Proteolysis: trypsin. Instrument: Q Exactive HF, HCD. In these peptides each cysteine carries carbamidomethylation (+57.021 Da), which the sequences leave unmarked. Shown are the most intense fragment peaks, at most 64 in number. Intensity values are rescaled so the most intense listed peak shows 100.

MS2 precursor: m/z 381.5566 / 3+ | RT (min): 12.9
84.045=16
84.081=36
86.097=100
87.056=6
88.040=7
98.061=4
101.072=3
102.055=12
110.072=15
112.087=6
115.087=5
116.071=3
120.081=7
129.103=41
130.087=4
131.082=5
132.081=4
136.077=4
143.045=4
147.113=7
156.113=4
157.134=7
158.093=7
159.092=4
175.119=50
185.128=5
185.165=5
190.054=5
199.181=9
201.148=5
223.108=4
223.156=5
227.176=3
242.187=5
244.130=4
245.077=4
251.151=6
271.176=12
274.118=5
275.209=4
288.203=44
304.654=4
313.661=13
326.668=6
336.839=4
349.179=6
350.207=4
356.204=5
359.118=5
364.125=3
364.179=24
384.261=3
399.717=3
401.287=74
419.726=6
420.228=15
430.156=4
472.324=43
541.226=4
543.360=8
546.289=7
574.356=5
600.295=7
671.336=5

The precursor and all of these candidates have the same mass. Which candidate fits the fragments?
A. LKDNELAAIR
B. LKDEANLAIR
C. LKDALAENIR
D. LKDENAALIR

D, that is, LKDENAALIR. A count of matched b and y ions gives 5 for A, 5 for B, 3 for C and 9 for D.

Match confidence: 98%
Ion assignments:
  175.119 y1
  288.203 y2
  401.287 y3
  201.148 y3++
  472.324 y4
  543.360 y5
  242.187 b2
  600.295 b5
  671.336 b6
  158.093 y1-NH3
  271.176 y2-NH3
  384.261 y3-NH3
  157.134 internal AL-CO
  185.128 internal AL
  199.181 internal LI-CO
  227.176 internal LI
  244.130 internal KD
  245.077 internal DE
  359.118 internal DEN
  430.156 internal DENA
  84.045 imm. E-H2O
  84.081 imm. K-NH3
  86.097 imm. L/I
  87.056 imm. N
  88.040 imm. D
  102.055 imm. E
  112.087 imm. R-NH3